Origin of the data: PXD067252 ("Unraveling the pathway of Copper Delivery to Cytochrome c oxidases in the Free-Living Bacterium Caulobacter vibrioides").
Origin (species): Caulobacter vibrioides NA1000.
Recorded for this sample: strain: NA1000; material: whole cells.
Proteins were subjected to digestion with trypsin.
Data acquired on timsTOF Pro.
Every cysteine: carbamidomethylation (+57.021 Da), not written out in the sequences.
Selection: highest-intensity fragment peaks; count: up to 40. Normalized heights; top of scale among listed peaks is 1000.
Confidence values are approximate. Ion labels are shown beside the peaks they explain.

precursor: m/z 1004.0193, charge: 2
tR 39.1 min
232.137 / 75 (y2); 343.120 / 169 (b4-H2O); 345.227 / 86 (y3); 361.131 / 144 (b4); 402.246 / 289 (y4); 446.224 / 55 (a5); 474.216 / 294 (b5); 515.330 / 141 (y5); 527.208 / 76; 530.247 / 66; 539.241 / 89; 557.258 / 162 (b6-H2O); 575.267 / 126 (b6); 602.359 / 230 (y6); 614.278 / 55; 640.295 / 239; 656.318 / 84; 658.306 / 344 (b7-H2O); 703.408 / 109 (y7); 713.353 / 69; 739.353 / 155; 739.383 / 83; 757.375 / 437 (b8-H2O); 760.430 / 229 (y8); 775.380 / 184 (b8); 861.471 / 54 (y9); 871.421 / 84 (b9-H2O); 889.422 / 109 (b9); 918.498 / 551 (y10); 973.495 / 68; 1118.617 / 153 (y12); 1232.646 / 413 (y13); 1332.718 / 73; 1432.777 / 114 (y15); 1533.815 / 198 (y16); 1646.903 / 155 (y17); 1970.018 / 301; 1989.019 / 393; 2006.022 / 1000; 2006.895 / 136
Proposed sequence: DSSALTTVNLSGTGTSLGIGR - 99%
Modifications: none | Formula: C82H143N25O33 | Monoisotopic mass: 2006.0280 Da | Error: -2.0 ppm | Matched intensity: 63% | Backbone bonds with an ion: 14 of 20 | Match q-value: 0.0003 | Taxon: Caulobacter vibrioides | Residues the ladder does not order: D1-A4, T7-V8, L10-S11, G20-R21